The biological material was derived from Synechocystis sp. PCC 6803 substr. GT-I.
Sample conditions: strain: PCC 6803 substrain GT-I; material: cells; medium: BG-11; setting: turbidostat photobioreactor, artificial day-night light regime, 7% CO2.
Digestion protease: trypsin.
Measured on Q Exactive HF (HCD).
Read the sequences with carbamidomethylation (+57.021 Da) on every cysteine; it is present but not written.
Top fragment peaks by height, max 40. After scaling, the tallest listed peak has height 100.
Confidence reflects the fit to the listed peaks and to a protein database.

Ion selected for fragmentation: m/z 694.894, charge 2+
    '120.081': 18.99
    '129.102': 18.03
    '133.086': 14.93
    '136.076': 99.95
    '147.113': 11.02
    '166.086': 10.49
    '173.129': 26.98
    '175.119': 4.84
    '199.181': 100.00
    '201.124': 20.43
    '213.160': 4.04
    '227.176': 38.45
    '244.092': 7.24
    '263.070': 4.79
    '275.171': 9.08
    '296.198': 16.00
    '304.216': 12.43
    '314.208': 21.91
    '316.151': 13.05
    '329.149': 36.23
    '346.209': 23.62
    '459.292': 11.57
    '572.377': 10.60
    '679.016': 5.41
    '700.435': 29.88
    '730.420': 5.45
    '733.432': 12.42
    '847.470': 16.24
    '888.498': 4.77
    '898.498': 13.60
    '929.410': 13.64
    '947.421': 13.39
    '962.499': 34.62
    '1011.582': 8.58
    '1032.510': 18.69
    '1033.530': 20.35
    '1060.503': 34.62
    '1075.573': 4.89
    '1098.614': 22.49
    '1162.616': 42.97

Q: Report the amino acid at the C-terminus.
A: Residue: lysine (K).

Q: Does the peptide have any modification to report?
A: Yes, the peptide is modified: oxidation on M6.

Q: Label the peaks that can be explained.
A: {"y1": 147.113, "y3": 275.171, "y4": 346.209, "y5": 459.292, "y6": 572.377, "y8": 700.435, "y9": 847.470, "y10": 962.499, "y11": 1075.573, "y12": 1162.616, "b2": 227.176, "b3": 314.208, "y1-H2O": 129.102, "y2-NH3": 201.124, "y10-CH4SO": 898.498, "y11-CH4SO": 1011.582, "y12-CH4SO": 1098.614, "b3-H2O": 296.198, "a2": 199.181, "DM[Oxidation] internal": 263.070, "SLD internal": 316.151}

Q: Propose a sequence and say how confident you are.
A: LISLDM[Oxidation]GALIAGAK
Assignment confidence: 0.99

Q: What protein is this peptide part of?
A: Chaperone protein ClpB 2 (clpB2, P74361), residues 239 to 252.

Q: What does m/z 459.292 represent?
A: The peak at m/z 459.292 is y5: the last 5 residues (IAGAK), charge 1+.

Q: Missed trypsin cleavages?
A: Zero.

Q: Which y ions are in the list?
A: y1, y3, y4, y5, y6, y8, y9, y10, y11 and y12.